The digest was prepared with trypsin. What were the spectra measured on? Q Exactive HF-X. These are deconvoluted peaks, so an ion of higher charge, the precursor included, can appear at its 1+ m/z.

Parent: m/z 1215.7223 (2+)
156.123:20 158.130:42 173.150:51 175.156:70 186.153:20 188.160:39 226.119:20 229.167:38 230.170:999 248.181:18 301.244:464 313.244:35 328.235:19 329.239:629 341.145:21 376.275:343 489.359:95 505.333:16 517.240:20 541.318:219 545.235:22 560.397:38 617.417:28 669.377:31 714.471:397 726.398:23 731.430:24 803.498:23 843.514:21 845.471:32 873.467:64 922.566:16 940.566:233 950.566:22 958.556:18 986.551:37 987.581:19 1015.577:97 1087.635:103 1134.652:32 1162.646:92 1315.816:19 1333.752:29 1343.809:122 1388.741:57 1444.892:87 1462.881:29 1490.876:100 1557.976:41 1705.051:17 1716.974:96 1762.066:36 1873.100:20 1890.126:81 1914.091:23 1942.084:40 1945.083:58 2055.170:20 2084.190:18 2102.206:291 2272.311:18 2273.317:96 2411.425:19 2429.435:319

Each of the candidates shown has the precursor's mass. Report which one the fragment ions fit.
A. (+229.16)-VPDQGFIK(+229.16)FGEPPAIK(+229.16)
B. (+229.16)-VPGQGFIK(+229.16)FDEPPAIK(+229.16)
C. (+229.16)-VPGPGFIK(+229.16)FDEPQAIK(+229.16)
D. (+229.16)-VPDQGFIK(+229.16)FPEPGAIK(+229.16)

D. Matched b and y ions per candidate: 21 for A, 7 for B, 7 for C and 25 for D.

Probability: 0.99
Identified fragments: 376.275 y1 +K(+229.16), 489.359 y2 +I, 560.397 y3 +A, 617.417 y4 +G, 714.471 y5 +P, 843.514 y6 +E, 940.566 y7 +P, 1087.635 y8 +F, 1444.892 y9 +K(+229.16), 1557.976 y10 +I, 1705.051 y11 +F, 1762.066 y12 +G, 1890.126 y13 +Q, 2102.206 y15 +PD, 329.239 b1 +(+229.16)-V, 541.318 b3 +PD, 669.377 b4 +Q, 726.398 b5 +G, 873.467 b6 +F, 986.551 b7 +I, 1343.809 b8 +K(+229.16), 1490.876 b9 +F, 1716.974 b11 +PE, 1942.084 b14 +PGA, 2055.170 b15 +I, 1873.100 y13-17, 2084.190 y15-18, 301.244 a1, 845.471 a6, 958.556 a7, 1315.816 a8, 1462.881 a9, 1914.091 a14, 226.119 PGA internal, 341.145 PDQ internal, 505.333 K(+229.16)F internal, 545.235 PDQGF internal, 731.430 K(+229.16)FPE internal, 230.170 intact tag